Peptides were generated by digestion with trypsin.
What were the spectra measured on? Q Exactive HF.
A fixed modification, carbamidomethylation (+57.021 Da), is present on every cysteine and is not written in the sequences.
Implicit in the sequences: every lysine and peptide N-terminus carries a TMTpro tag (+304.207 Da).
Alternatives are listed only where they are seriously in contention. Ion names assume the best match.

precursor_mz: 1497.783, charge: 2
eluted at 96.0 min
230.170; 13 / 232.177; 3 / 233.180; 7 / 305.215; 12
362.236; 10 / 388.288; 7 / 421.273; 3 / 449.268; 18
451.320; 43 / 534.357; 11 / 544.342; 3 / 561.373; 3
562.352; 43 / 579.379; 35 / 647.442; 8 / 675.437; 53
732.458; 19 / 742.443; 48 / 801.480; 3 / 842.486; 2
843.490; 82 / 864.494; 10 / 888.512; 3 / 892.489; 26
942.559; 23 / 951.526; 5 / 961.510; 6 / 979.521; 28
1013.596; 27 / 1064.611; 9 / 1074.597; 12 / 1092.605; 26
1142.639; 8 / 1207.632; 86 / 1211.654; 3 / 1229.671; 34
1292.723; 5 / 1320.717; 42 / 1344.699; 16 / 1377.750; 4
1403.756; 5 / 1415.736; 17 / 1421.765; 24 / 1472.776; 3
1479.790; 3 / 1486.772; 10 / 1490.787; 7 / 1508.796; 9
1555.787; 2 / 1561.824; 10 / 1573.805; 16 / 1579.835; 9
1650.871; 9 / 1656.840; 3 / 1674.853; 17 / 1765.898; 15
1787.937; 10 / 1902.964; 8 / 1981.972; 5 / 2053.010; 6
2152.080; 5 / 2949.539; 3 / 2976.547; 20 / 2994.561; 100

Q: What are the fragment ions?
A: 451.320: y1+ +K, 579.379: y2+ +Q, 742.443: y3+ +Y, 843.490: y4+ +T, 942.559: y5+ +V, 1013.596: y6+ +A, 1142.639: y7+ +E, 1229.671: y8+ +S, 1344.699: y9+ +D, 1415.736: y10+ +A, 1486.772: y11+ +A, 1573.805: y12+ +S, 1674.853: y13+ +T, 1787.937: y14+ +I, 1902.964: y15+ +D, 362.236: b1+ +G, 449.268: b2+ +S, 562.352: b3+ +L, 675.437: b4+ +L, 732.458: b5+ +G, 892.489: b6+ +C, 979.521: b7+ +S, 1092.605: b8+ +I, 1207.632: b9+ +D, 1320.717: b10+ +I, 1421.765: b11+ +T, 1508.796: b12+ +S, 1579.835: b13+ +A, 1650.871: b14+ +A, 1765.898: b15+ +D, 1981.972: b17+ +SE, 2053.010: b18+ +A, 2152.080: b19+ +V, 1211.654: y8-H2O+, 1555.787: y12-H2O+, 1656.840: y13-H2O+, 544.342: b3-H2O+, 961.510: b7-H2O+, 1074.597: b8-H2O+, 1403.756: b11-H2O+, 1490.787: b12-H2O+, 1561.824: b13-H2O+, 421.273: a2+, 534.357: a3+, 647.442: a4+, 864.494: a6+, 951.526: a7+, 1064.611: a8+, 1292.723: a10+, 2994.561: p+, 305.215: tag ion

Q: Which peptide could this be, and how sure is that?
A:
1) GSLLGCSIDITSAADSEAVTYQK (prob. 99%)

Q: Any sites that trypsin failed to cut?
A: None.

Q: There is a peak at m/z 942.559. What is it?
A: Assignment for m/z 942.559: y5+, i.e. the last 5 residues (VTYQK), charge 1+.

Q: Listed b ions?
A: b1, b2, b3, b4, b5, b6, b7, b8, b9, b10, b11, b12, b13, b14, b15, b17, b18 and b19.

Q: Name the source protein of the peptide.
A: Calpain-2 catalytic subunit (Capn2, Q07009), residues 235 to 257.